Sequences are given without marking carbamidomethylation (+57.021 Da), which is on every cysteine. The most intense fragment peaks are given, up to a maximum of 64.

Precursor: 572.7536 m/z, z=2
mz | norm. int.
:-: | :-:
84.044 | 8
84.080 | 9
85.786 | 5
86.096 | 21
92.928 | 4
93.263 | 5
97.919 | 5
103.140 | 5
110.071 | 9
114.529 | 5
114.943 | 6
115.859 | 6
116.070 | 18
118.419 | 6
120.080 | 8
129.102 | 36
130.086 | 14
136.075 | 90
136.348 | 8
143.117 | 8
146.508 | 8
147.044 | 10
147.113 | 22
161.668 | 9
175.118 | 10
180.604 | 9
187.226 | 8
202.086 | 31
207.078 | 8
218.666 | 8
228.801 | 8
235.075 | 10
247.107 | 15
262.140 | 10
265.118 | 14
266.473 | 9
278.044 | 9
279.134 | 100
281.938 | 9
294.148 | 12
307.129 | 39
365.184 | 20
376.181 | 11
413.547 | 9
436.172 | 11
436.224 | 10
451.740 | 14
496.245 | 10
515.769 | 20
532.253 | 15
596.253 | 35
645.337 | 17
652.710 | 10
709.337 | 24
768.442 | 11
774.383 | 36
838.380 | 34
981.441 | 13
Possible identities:
1) YE(+14.02)EICAAM(+15.99)K 90%
Formula: C48H77N11O17S2
Error: -1.2 ppm
Intensity explained: 61%
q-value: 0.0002
Source protein: Glyceraldehyde-3-phosphate dehydrogenase (gap, A0A0S3UIF6)
Species: Prevotella intermedia
Precursor neutral mass: 1143.493 Da
Residues whose order the peaks leave open: none
Annotation:
- 84.044: imm E-H2O
- 84.080: imm K-NH3
- 86.096: imm L/I
- 129.102: y1-H2O
- 130.086: y1-NH3
- 136.075: imm Y
- 147.113: y1
- 279.134: a2
- 294.148: y2
- 307.129: b2
- 365.184: y3
- 436.172: b3
- 436.224: y4
- 532.253: y5-CH4SO
- 596.253: y5
- 645.337: y6-CH4SO
- 709.337: y6
- 774.383: y7-CH4SO
- 838.380: y7
- 981.441: y8

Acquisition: Sample: Prevotella intermedia ATCC 25611 = DSM 20706. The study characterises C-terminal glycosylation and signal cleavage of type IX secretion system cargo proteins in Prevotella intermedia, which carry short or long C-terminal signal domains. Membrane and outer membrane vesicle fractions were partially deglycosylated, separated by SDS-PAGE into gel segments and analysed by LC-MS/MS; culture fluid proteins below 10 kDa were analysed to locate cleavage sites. Recorded for this sample: strain: ATCC 25611; medium: brain-heart infusion and tryptic soy broth with hemin, vitamin K and cysteine; time: 24 h growth. Digested with trypsin. Data were collected on Orbitrap Fusion Lumos.